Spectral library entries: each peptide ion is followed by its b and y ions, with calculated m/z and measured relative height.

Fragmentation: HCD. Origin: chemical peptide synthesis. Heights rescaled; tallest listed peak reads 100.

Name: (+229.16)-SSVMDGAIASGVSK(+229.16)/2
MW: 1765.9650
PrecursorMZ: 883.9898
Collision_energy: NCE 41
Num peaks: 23
317.202 48 b1
376.276 38 y1
404.234 100 b2
463.308 64 y2
503.303 66 b3
562.376 12 y3
619.398 24 y4
634.343 29 b4
706.430 30 y5
749.370 95 b5
777.467 34 y6
806.392 61 b6
877.429 74 b7
890.551 10 y7
961.588 3 y8
990.513 24 b8
1018.609 16 y9
1061.550 13 b9
1133.636 5 y10
1148.582 4 b10
1205.603 6 b11
1264.677 4 y11
1304.672 2 b12

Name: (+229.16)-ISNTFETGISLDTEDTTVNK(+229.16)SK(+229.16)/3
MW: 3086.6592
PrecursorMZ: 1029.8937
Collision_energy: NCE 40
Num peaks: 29
343.254 100 b1
376.276 87 y1
410.786 11 y3(2+)
430.286 38 b2
463.308 51 y2
467.808 17 y4(2+)
517.342 13 y5(2+)
544.329 55 b3
567.866 14 y6(2+)
618.390 66 y7(2+)
645.377 99 b4
675.903 12 y8(2+)
790.948 22 y10(2+)
792.445 59 b5
820.566 30 y3
848.462 14 y11(2+)
921.488 99 b6
934.609 69 y4
948.520 11 y13(2+)
1022.536 41 b7
1033.677 25 y5
1079.557 96 b8
1134.725 17 y6
1192.641 32 b9
1235.772 24 y7
1279.673 17 b10
1350.799 11 y8
1507.784 12 b12
1580.890 9 y10

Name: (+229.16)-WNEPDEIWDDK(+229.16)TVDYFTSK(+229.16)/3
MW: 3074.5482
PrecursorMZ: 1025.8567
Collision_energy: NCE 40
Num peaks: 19
376.276 100 y1
416.250 30 b1
463.308 29 y2
530.292 47 b2
564.355 20 y3
659.335 53 b3
711.424 19 y4
773.948 24 y9(2+)
831.461 17 y10(2+)
871.415 38 b5
874.487 49 y5
989.514 17 y6
1000.457 36 b6
1088.583 15 y7
1101.541 14 b14(2+)
1113.541 12 b7
1189.630 15 y8
1414.648 9 b9
1529.675 8 b10

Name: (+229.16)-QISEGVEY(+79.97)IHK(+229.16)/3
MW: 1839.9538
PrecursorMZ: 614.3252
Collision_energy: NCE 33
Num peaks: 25
257.171 66 y2(2+)
313.713 15 y3(2+)
358.229 12 b1
376.276 74 y1
435.228 30 y4(2+)
471.313 14 b2
499.749 23 y5(2+)
513.335 100 y2
549.283 5 y6(2+)
558.345 8 b3
577.794 11 y7(2+)
626.419 21 y3
642.315 2 y8(2+)
685.831 4 y9(2+)
687.387 14 b4
733.350 8 b10(2+)
742.373 10 y10(2+)
744.409 32 b5
843.477 27 b6
869.448 8 y4
972.520 25 b7
998.491 4 y5
1154.581 1 y7
1215.550 14 b8
1328.634 8 b9

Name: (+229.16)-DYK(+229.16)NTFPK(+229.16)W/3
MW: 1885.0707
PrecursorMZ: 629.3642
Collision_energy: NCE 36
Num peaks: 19
205.097 2 y1
345.197 31 b1
433.263 4 b3(2+)
490.284 17 b4(2+)
508.260 5 b2
540.808 39 b5(2+)
562.355 12 y2
614.342 50 b6(2+)
659.408 100 y3
662.869 5 b7(2+)
689.916 4 y7(2+)
771.448 38 y8(2+)
806.476 18 y4
907.524 11 y5
979.561 8 b4
1021.567 8 y6
1080.609 11 b5
1227.677 17 b6
1324.730 3 b7

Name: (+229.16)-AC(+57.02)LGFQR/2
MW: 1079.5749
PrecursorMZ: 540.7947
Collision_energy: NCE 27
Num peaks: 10
175.119 100 y1
301.207 30 b1
303.178 6 y2
461.238 14 b2
507.267 8 y4
574.322 19 b3
620.352 6 y5
631.344 31 b4
778.412 29 b5
906.471 26 b6

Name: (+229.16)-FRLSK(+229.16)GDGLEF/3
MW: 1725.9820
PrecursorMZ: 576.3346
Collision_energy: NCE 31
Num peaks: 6
166.086 100 y1
267.173 25 b2(2+)
631.885 62 b7(2+)
660.395 37 b8(2+)
716.937 62 b9(2+)
781.459 100 b10(2+)

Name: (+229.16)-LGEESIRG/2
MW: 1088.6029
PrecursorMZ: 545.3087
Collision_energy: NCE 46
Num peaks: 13
232.140 19 y2
343.254 27 b1
345.224 16 y3
400.276 26 b2
432.257 61 y4
507.793 8 b7(2+)
529.318 76 b3
561.299 40 y5
658.361 100 b4
690.342 10 y6
745.393 97 b5
747.363 48 y7
858.477 8 b6

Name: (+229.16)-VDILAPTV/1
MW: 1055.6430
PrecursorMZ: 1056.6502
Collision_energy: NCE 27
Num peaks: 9
316.187 4 y3
329.239 4 b1
387.224 1 y4
444.266 16 b2
557.350 18 b3
670.434 41 b4
741.471 100 b5
838.524 2 b6
939.571 4 b7

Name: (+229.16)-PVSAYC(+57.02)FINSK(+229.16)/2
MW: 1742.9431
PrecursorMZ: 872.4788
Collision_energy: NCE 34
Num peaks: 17
376.276 100 y1
426.291 53 b2
463.308 40 y2
513.323 37 b3
577.351 52 y3
584.361 39 b4
690.435 22 y4
747.424 25 b5
837.503 23 y5
907.455 29 b6
997.534 24 y6
1054.523 16 b7
1160.597 18 y7
1167.607 21 b8
1231.634 12 y8
1281.650 4 b9
1318.666 16 y9

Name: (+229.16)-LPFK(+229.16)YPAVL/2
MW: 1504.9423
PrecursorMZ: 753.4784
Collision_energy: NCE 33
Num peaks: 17
231.170 6 y2
343.254 100 b1
399.260 8 y4
440.307 2 b2
472.820 14 b4(2+)
554.352 38 b5(2+)
562.324 3 y5
582.355 11 y8(2+)
587.375 2 b3
602.878 4 b6(2+)
638.397 51 b7(2+)
687.931 51 b8(2+)
919.581 4 y6
944.633 4 b4
1066.650 2 y7
1107.697 5 b5
1163.703 53 y8

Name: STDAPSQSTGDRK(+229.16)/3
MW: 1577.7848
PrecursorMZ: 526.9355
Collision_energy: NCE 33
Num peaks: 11
189.087 10 b2
266.692 2 y2(2+)
304.114 17 b3
375.151 3 b4
446.756 2 y6(2+)
510.785 3 y7(2+)
532.377 2 y2
554.301 11 y8(2+)
602.828 100 y9(2+)
638.346 28 y10(2+)
695.860 41 y11(2+)

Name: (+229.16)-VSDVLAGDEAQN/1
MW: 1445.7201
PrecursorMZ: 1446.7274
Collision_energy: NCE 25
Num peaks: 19
261.119 3 y2
329.239 18 b1
332.156 2 y3
416.271 10 b2
531.298 73 b3
576.226 1 y5
630.366 54 b4
633.247 4 y6
704.285 9 y7
743.450 94 b5
814.487 100 b6
817.369 10 y8
871.509 24 b7
916.437 4 y9
986.536 96 b8
1115.578 53 b9
1118.496 7 y11
1186.615 48 b10
1314.674 64 b11

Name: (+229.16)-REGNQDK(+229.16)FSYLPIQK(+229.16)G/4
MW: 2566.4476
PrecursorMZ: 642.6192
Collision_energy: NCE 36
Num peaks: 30
193.639 1 b1(2+)
281.182 3 y3(2+)
337.724 2 y4(2+)
343.693 2 b4(2+)
386.250 27 y5(2+)
407.722 2 b5(2+)
429.579 4 b7(3+)
433.297 51 y2
442.792 2 y6(2+)
465.236 20 b6(2+)
478.602 12 b8(3+)
507.612 57 b9(3+)
515.314 2 b2
561.356 100 y3
561.967 99 b10(3+)
572.335 2 b3
599.661 97 b11(3+)
632.012 18 b12(3+)
643.865 7 b7(2+)
669.707 6 b13(3+)
674.440 34 y4
712.393 4 b14(3+)
717.399 5 b8(2+)
760.915 26 b9(2+)
771.493 92 y5
842.446 49 b10(2+)
884.577 6 y6
898.988 34 b11(2+)
929.464 9 b6
1004.057 2 b13(2+)